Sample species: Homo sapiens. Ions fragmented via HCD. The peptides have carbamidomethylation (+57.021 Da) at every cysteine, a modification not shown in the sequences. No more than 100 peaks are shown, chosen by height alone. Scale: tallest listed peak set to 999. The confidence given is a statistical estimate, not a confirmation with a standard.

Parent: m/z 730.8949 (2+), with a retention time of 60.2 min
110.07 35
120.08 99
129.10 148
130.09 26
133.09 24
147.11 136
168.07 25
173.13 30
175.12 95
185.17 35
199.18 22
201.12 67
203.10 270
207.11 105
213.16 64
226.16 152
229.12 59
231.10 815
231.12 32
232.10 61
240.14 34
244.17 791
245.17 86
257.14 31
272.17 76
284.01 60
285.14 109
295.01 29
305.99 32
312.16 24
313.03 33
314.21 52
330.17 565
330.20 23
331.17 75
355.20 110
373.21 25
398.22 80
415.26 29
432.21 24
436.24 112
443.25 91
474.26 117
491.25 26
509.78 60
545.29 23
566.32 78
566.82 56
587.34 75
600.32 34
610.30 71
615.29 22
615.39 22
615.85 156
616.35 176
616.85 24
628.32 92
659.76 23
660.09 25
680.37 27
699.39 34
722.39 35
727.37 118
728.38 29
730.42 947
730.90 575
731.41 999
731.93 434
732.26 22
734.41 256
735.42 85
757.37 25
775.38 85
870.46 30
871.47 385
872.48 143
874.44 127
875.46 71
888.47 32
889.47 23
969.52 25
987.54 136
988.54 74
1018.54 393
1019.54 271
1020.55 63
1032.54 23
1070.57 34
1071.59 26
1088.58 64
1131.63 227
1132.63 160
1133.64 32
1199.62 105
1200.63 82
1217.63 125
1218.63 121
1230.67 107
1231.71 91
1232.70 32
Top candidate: TEVLFHFLTEPK
How sure: very high, 99%
PTMs: none
Formula: C70H105N15O19
Precursor error: +2.8 ppm
Matched intensity: 68%
Backbone bonds with an ion: 11 of 11
From protein: COMM domain-containing protein 7 (COMMD7, Q86VX2)
Measured neutral mass: 1459.775 Da
Order not shown by the fragments: none
Peak annotations: H immonium (110.07); F immonium (120.08); y1-H2O (129.10); y1-NH3 (130.09); y1 (147.11); internal VL-CO (185.17); internal EV-CO (201.12); a2 (203.10); internal VL (213.16); y2-H2O (226.16); internal EV (229.12); b2 (231.10); b2+i (232.10); y2 (244.17); y2+i (245.17); internal FH-CO (257.14); internal FH (285.14); b3-H2O (312.16); b3 (330.17); b3+i (331.17); y3-H2O (355.20); y3 (373.21); internal LFH (398.22); a4 (415.26); y7(2+) (436.24); b4 (443.25); y4 (474.26); internal FLTE (491.25); y8(2+) (509.78); internal LFHF (545.29); y9(2+) (566.32); y9(2+)+i (566.82); y5 (587.34); y10(2+) (615.85); y10(2+)+i (616.35); y11(2+) (680.37); prec-NH3(2+) (722.39); b6 (727.37); prec(2+) (730.90); y6 (734.41); y6+i (735.42); y7 (871.47); y7+i (872.48); b7 (874.44); b8-H2O (969.52); b8 (987.54); b8+i (988.54); y8 (1018.54); y8+i (1019.54); y8+2i (1020.55); b9-H2O (1070.57); b9 (1088.58); y9 (1131.63); y9+i (1132.63); y9+2i (1133.64); b10-H2O (1199.62); b10-H2O+i (1200.63); b10 (1217.63); b10+i (1218.63)